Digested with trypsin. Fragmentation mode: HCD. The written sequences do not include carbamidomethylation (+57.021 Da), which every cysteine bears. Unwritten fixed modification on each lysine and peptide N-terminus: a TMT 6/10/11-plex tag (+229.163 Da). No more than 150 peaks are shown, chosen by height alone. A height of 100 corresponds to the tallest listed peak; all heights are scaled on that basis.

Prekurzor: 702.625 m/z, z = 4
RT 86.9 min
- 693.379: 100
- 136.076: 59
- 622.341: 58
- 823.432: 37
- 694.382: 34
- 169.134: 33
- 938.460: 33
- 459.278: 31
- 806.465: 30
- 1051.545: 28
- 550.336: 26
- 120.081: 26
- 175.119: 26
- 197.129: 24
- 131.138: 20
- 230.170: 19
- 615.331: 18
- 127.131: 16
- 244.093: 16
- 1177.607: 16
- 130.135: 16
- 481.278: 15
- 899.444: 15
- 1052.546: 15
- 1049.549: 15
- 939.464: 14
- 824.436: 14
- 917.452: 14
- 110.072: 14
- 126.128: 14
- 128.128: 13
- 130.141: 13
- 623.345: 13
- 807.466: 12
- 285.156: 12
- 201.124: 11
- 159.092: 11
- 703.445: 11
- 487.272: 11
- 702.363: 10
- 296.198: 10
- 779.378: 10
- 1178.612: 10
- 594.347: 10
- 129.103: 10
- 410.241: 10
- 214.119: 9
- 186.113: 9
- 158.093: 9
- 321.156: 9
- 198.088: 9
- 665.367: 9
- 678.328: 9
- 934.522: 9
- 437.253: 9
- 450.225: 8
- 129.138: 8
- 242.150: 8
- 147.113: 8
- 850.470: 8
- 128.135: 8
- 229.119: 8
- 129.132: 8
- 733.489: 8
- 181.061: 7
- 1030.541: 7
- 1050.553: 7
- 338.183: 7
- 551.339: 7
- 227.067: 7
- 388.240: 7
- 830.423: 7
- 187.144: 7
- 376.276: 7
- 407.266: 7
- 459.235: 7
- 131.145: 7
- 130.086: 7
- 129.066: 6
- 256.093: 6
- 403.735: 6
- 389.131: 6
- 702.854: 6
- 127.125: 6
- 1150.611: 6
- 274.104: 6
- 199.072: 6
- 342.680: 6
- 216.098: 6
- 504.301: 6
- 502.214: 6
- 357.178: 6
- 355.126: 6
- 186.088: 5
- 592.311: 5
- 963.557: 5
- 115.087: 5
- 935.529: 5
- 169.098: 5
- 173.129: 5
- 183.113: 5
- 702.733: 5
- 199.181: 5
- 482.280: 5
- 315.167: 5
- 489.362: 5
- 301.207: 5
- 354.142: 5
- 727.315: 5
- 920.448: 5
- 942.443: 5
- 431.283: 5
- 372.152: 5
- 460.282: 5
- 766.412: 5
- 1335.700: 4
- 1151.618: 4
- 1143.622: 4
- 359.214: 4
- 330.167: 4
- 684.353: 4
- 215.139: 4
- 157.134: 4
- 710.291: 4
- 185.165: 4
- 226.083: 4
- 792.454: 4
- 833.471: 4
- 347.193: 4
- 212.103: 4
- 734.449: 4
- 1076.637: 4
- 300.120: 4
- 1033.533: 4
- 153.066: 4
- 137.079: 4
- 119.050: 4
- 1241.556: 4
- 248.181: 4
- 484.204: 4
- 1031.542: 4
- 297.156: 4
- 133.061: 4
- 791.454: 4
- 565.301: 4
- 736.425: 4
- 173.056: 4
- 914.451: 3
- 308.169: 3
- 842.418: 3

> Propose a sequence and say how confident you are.
ASAYALQDQPVVNAVIDGTDIVYR
Probability: 99%

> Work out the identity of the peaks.
- tag reporter, 126.13
- tag reporter, 127.13
- tag reporter, 127.13
- tag reporter, 128.13
- tag reporter, 128.14
- tag reporter, 129.13
- tag reporter, 129.14
- tag reporter, 130.14
- tag reporter, 130.14
- tag reporter, 131.14
- tag reporter, 131.15
- imm Y, 136.08
- imm Y 13C, 137.08
- y1-NH3+, 158.09
- internal PV-CO, 169.13
- internal DG, 173.06
- y1+, 175.12
- internal NA, 186.09
- internal PV, 197.13
- internal ID-CO, 201.12
- internal VN, 214.12
- internal QD-CO, 216.10
- internal ID, 229.12
- tag ion, 230.17
- internal LQ, 242.15
- internal QD, 244.09
- internal DGT-H2O, 256.09
- internal DGT, 274.10
- internal VNA, 285.16
- internal PVV, 296.20
- b1+, 301.21
- y2-NH3+, 321.16
- internal TDI, 330.17
- y2+, 338.18
- internal LQD, 357.18
- internal QDQ, 372.15
- b2+, 388.24
- internal DGTD, 389.13
- internal PVVN, 410.24
- a3+, 431.28
- y3+, 437.25
- b3+, 459.28
- b3+ 13C, 460.28
- internal PVVNA, 481.28
- internal PVVNA 13C, 482.28
- y4+, 550.34
- y4+ 13C, 551.34
- a4+, 594.35
- b4+, 622.34
- b4+ 13C, 623.35
- y5+, 665.37
- b5+, 693.38
- b5+ 13C, 694.38
- y6+, 766.41
- b6+, 806.47
- b6+ 13C, 807.47
- y7+, 823.43
- y7+ 13C, 824.44
- y8-H2O+, 920.45
- b7+, 934.52
- b7+ 13C, 935.53
- y8+, 938.46
- y8+ 13C, 939.46
- y9-H2O+, 1033.53
- b8+, 1049.55
- b8+ 13C, 1050.55
- y9+, 1051.55
- y9+ 13C, 1052.55
- y10+, 1150.61
- y10+ 13C, 1151.62
- b9+, 1177.61
- b9+ 13C, 1178.61
- y12+, 1335.70

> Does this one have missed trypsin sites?
Missed cleavages: none.

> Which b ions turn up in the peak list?
b1, b2, b3, b4, b5, b6, b7, b8 and b9.